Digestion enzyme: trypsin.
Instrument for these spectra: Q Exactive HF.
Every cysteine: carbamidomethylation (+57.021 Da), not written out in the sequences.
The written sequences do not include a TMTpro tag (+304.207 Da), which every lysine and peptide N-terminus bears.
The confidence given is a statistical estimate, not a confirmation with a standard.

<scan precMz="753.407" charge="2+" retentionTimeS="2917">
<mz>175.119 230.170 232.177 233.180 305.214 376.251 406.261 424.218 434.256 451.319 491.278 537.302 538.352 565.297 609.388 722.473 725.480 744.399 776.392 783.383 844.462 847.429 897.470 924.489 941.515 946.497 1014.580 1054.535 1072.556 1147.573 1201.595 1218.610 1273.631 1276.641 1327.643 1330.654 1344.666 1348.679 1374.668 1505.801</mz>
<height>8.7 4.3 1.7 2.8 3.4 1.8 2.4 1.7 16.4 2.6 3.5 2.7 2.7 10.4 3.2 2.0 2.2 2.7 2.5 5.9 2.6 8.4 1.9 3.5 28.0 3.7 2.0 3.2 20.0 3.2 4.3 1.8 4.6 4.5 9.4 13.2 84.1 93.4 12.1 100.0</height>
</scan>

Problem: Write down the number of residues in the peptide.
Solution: 12 residues.

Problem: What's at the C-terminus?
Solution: R = arginine.

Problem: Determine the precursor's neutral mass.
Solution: 1504.799 Da, calculated as (m/z − 1.00728) × 2.

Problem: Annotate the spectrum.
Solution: 175.119 y1, 305.214 whole tag, 406.261 a1, 434.256 b1, 537.302 a2, 565.297 b2, 744.399 precursor-H2O 2+, 776.392 b5, 844.462 y9, 847.429 b6, 924.489 y10-NH3, 941.515 y10, 946.497 b7, 1054.535 y11-H2O, 1072.556 y11, 1147.573 b9, 1218.610 b10, 1505.801 precursor

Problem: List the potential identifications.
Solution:
1. EMPGGAVNSALR: 0.99

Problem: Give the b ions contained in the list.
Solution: b1, b2, b5, b6, b7, b9 and b10.

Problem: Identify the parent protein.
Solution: Regulator of G-protein signaling 14 (Rgs14, O08773), residues 244 to 255.

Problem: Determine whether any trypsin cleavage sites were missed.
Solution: None.

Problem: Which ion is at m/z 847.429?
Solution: The peak at m/z 847.429 belongs to b6, i.e. the first 6 residues (EMPGGA), charge 1+.